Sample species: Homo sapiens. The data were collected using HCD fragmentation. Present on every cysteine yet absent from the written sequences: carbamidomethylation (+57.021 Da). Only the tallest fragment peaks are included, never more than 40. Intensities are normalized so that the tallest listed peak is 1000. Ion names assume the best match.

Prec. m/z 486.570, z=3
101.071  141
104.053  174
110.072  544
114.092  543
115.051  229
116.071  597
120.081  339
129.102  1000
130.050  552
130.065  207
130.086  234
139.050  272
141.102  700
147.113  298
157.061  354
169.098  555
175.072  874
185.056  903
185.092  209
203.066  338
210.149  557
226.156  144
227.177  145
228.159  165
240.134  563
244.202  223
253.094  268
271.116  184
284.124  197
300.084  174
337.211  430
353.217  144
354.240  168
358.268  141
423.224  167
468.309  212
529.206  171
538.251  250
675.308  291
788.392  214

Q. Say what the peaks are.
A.
  147.113 y1 +K
  423.224 y3 +FE
  538.251 y4 +D
  675.308 y5 +H
  788.392 y6 +I
  203.066 b2 +DS
  129.102 y1-H2O
  130.086 y1-NH3
  185.056 b2-H2O
  300.084 b3-H2O
  175.072 a2
  240.134 internal-PAA
  284.124 internal-DPA
  353.217 internal-PAAI
  529.206 internal-HDFE
  110.072 Imm-H
  120.081 Imm-F

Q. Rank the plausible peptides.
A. DSDPAAIIHDFEK - very high